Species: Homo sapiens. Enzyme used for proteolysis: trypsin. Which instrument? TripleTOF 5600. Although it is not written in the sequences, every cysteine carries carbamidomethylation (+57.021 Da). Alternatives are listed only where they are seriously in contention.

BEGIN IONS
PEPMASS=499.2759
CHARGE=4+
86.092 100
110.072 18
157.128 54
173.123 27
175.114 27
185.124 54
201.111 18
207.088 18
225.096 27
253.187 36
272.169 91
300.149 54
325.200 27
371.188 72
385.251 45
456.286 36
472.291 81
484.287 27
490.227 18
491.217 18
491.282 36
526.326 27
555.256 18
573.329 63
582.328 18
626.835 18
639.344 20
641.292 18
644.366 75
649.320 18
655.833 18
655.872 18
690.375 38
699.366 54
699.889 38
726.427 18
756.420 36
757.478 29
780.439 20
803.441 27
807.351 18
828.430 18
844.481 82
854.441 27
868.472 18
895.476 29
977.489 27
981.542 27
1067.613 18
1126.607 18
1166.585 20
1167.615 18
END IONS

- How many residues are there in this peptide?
  A total of 19 residues.

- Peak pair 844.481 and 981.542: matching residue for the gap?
  The residue mass of histidine (H) is 137.059, which matches the gap of 137.061.

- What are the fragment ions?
  272.169 (y2) | 844.481 (y8) | 644.366 (y6) | 371.188 (b4) | 573.329 (y5) | 185.124 (b2) | 699.366 (y13^2) | 385.251 (y3) | 175.114 (y1) | 225.096 (int. HS) | 803.441 (y15-H2O^2) | 981.542 (y9) | 110.072 (Imm-H) | 582.328 (y11-H2O^2)

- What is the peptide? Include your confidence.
  1. ALADILSESLHSLATSLPR, 99%

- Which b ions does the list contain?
  b2 and b4.

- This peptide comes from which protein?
  TELO2-interacting protein 1 homolog (TTI1, O43156), residues 369 to 387.

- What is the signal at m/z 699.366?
  You are looking at y13^2 at m/z 699.366, which corresponds to the last 13 residues (SESLHSLATSLPR), charge 2+.